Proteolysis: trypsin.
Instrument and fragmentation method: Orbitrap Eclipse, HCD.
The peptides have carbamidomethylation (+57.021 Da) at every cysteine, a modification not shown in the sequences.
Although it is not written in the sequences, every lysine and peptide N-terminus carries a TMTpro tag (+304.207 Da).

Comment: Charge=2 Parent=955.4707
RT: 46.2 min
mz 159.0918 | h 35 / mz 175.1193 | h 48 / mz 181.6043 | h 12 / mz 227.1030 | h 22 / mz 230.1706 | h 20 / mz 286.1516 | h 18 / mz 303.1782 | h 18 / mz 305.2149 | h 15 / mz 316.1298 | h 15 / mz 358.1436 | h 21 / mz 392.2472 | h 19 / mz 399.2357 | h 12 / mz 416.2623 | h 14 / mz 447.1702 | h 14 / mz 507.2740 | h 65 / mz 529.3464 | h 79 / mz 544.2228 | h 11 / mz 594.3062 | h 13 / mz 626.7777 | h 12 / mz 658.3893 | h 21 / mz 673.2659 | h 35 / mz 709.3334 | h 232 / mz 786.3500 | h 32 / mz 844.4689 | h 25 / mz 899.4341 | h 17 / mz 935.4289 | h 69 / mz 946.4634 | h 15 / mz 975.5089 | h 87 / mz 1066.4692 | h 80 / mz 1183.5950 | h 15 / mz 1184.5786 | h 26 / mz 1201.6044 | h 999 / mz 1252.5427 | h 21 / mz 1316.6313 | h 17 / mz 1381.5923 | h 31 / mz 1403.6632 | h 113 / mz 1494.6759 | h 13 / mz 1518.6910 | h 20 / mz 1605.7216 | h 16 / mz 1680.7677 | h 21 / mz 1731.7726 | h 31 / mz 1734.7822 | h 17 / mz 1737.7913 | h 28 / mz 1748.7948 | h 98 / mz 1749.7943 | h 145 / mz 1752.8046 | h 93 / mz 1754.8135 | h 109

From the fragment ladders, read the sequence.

Charge 2+ and m/z 955.4707 put the neutral mass of the precursor at 1908.927 Da.

Here is the y series, read from the C-terminus and starting from water plus a proton (19.018):
y1 175.1193: +156.1015 = R
y2 303.1782: +128.0589 = Q
y3 416.2623: +113.0841 = L/I
y4 529.3464: +113.0841 = L/I
y5 658.3893: +129.0429 = E
y6 844.4689: +186.0796 = W
y7 975.5089: +131.0400 = M
y9 1201.6044: +226.0955 = a gap that could be E + P
y10 1316.6313: +115.0269 = D
y11 1403.6632: +87.0319 = S
y12 1518.6910: +115.0278 = D
Remainder from the last y ion to MH+: 391.24 = S with the terminal +304.21

The b-ion series, read from the N-terminus, with a start of 1.007 (one proton):
b1 392.2472: +391.2399 = S with the terminal +304.21
b2 507.2740: +115.0268 = D
b3 594.3062: +87.0322 = S
b4 709.3334: +115.0272 = D
b6 935.4289: +226.0955 = a gap that could be E + P
b7 1066.4692: +131.0403 = M
b8 1252.5427: +186.0735 = W
b9 1381.5923: +129.0496 = E
b10 1494.6759: +113.0836 = L/I
MH+ - H2O - last b ion: 397.25 = an unread stretch

From these steps alone: SDSD[gap 226.0955]MWELLQR. Leu and Ile weigh the same, so both are written L.

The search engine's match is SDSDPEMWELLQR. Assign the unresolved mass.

PE accounts for the 226.0955 gap (calc. 226.095).
The peptide's calculated mass is 1908.921 Da.

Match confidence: very high
Labelled peaks:
  1201.6044 y9
  709.3334 b4
  1403.6632 y11
  975.5089 y7
  1066.4692 b7
  529.3464 y4
  935.4289 b6
  507.2740 b2
  175.1193 y1
  159.0918 imm. W
  673.2659 internal PEMWE
  786.3500 internal PEMWEL
  1381.5923 b9
  1184.5786 y9-NH3
  844.4689 y6
  227.1030 internal PE
  358.1436 internal PEM
  1252.5427 b8
  658.3893 y5
  1518.6910 y12
  392.2472 b1
  286.1516 y2-NH3
  303.1782 y2
  1316.6313 y10
  946.4634 p-H2O(2+)
  316.1298 internal WE
  1183.5950 y9-H2O
  305.2149 intact tag
  447.1702 internal EMW
  416.2623 y3
  594.3062 b3
  1494.6759 b10
  399.2357 y3-NH3
  544.2228 internal PEMW